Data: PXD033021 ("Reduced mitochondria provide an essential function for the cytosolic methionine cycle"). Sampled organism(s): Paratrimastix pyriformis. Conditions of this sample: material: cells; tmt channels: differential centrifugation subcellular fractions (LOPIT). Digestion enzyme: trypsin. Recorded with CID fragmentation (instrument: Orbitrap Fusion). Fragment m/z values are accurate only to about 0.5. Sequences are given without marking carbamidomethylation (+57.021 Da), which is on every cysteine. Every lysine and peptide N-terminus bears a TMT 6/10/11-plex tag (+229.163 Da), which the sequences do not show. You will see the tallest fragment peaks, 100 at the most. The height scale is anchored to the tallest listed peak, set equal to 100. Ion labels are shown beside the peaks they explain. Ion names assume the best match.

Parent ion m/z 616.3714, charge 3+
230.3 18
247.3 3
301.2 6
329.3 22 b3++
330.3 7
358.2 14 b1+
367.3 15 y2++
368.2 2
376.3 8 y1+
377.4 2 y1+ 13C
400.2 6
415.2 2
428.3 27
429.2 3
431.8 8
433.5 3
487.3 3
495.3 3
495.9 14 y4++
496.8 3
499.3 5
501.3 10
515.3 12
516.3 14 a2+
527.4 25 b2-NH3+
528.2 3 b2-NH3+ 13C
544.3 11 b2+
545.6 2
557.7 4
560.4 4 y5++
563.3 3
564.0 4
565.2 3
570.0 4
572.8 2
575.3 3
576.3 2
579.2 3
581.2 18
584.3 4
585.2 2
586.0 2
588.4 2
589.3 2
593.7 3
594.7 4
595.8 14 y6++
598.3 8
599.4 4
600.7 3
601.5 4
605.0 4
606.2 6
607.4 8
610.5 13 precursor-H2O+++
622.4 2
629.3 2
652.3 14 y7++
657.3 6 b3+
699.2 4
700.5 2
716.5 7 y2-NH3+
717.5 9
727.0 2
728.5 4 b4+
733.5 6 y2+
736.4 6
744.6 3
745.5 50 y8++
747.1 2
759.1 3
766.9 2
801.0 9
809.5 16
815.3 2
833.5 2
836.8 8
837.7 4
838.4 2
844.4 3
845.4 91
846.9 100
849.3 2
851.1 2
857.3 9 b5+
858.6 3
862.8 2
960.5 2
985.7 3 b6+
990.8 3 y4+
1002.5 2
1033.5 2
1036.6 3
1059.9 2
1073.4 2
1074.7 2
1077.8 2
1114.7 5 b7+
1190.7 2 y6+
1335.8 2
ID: QWLAEQEKK
Probability: 99%
Modified residues: only the fixed ones | Elemental formula: C76[13C]12H142N17[15N]3O22 | Precursor mass error: +0.1 ppm | Explained intensity: 34% | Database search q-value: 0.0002 | Protein match: Cytosolic iron-sulfur protein assembly protein CIAO1 homolog (PAPYR_1294, A0ABQ8USK4) | Residues: 670-678 | Organism: Paratrimastix pyriformis